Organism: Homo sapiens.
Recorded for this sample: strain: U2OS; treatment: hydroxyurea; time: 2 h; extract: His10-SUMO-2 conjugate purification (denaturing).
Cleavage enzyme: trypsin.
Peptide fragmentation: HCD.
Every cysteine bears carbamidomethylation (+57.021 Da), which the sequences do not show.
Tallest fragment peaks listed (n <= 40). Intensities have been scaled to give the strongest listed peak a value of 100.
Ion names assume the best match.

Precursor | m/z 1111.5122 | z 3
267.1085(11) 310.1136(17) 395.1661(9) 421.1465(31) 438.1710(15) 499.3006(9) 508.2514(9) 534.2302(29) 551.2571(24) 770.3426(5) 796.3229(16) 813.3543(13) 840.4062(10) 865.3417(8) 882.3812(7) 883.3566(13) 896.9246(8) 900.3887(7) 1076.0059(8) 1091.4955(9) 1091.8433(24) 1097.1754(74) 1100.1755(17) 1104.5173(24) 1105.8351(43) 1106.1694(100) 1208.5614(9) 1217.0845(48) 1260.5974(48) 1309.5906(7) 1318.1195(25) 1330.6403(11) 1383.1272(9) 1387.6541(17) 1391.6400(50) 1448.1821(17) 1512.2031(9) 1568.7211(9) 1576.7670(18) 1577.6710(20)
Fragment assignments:
  310.11 b2
  421.15 b3-NH3
  438.17 b3
  499.30 y4
  534.23 b4-NH3
  551.26 b4
  796.32 b6-NH3
  813.35 b6
  882.38 b7-H2O
  883.36 b7-NH3
  896.92 y17 2+
  900.39 b7
  1076.01 y20 2+
  1104.52 y21 2+
  1105.84 precursor-NH3 3+
  1106.17 precursor-NH3 3+ iso1
  1208.56 y23-NH3 2+
  1217.08 y23 2+
  1260.60 y24 2+
  1309.59 y25-NH3 2+
  1318.12 y25 2+
  1330.64 y12
  1383.13 y26-NH3 2+
  1387.65 y13
  1391.64 y26 2+
  1448.18 y27 2+
  1512.20 y28 2+
Rank 1: (+43.01)-HEQIFDSPQGPNFNGPHGPGNQSFSNPLNR
Confidence in the match: fairly high
Mods: carbamylation on the N-terminus
Chemical formula: C144H206N46O47
Theoretical neutral mass: 3331.5143 Da
Explained intensity: 73%
Bonds covered: 12 of 29
Observed mass: 3331.515 Da